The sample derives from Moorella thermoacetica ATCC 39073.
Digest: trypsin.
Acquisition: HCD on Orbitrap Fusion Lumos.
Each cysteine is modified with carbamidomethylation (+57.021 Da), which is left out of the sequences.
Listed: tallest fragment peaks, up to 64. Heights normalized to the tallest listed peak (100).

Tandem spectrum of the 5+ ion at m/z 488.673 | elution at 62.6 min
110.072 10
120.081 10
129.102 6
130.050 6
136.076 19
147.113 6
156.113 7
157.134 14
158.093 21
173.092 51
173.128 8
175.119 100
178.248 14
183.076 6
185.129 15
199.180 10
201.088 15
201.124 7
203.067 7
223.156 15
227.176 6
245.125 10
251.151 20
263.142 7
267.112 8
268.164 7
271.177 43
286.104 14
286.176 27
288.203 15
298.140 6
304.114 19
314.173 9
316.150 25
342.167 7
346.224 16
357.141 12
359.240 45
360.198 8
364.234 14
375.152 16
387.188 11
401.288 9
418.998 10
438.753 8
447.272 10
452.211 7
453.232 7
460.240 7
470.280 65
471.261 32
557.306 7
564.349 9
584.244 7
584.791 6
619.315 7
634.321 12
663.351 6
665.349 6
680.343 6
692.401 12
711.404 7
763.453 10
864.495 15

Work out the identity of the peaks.
- Imm-H, 110.072
- Imm-Y, 136.076
- y1-NH3, 158.093
- y1, 175.119
- a2, 223.156
- b2, 251.151
- y2-NH3, 271.177
- y2, 288.203
- b3-H2O, 346.224
- b3, 364.234
- y3, 401.288
- b4-H2O, 447.272
- y4, 564.349
- b12++, 663.351
- y12++, 711.404
- y6, 763.453
- y7, 864.495

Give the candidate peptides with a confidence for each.
HIITSSIEHHAVLHTAQYLLR, secure

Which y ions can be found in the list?
y1, y2, y3, y4, y6, y7 and y12.

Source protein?
Cysteine desulfurase IscS (iscS, Q2RHY5), residues 93 to 113; it is shared, with other genes numbering 2.

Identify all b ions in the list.
b2, b3 and b12.

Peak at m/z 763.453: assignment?
m/z 763.453 is labelled y6, which refers to the last 6 residues (AQYLLR), charge 1+.